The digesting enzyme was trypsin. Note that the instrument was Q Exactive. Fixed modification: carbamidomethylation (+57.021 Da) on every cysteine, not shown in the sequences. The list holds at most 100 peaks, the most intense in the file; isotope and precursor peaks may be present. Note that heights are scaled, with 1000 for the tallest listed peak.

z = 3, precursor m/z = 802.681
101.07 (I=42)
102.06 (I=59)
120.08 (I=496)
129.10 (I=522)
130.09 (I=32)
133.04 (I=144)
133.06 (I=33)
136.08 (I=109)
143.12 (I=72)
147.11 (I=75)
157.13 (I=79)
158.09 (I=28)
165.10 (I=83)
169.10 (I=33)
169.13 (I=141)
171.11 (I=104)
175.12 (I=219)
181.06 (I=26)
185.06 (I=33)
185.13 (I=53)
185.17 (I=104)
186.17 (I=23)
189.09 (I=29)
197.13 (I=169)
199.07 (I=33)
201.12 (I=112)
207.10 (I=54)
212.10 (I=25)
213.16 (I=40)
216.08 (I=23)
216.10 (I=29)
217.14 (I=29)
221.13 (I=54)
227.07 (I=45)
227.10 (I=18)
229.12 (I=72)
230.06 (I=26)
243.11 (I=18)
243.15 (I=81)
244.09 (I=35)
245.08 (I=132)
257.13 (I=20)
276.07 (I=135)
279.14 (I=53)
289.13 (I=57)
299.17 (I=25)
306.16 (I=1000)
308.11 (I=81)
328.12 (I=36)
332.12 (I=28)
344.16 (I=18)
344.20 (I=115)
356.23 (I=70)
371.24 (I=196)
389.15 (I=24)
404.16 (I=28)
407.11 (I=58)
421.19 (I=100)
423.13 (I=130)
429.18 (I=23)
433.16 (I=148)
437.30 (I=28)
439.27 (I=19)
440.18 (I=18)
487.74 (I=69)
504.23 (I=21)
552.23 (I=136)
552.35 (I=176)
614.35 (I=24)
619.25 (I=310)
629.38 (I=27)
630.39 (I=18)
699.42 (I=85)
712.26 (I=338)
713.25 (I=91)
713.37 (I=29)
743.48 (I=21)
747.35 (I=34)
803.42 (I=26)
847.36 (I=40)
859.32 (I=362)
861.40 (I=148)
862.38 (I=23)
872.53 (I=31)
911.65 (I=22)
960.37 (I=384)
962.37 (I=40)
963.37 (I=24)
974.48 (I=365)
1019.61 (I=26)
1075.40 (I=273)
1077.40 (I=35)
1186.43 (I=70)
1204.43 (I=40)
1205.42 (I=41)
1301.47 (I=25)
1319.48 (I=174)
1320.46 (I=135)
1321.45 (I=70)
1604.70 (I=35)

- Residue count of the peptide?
  20 residues long.

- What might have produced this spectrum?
  - LGGKPVFCDIDEDTFCMDMR | 99%

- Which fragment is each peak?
  - immonium E, 102.06
- immonium F, 120.08
- immonium C(cam), 133.04
- a2, 143.12
- y1-NH3, 158.09
- internal PV-CO, 169.13
- b2, 171.11
- y1, 175.12
- internal PV, 197.13
- internal DI-CO, 201.12
- internal DE-H2O, 227.07
- internal DI, 229.12
- internal GGK, 243.15
- internal DE, 245.08
- internal CD, 276.07
- y2-NH3, 289.13
- y2, 306.16
- internal FC, 308.11
- internal PVF, 344.20
- b4, 356.23
- internal CDI, 389.15
- y3-NH3, 404.16
- internal CMD, 407.11
- y3, 421.19
- internal FCD, 423.13
- b9^2+, 487.74
- y4, 552.23
- b6, 552.35
- internal PVFCD, 619.25
- b7, 699.42
- y5, 712.26
- y6, 859.32
- y7, 960.37
- b9, 974.48
- y8, 1075.40
- y9-H2O, 1186.43
- y9, 1204.43
- y10-H2O, 1301.47
- y10, 1319.48

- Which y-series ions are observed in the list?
  y1, y2, y3, y4, y5, y6, y7, y8, y9 and y10.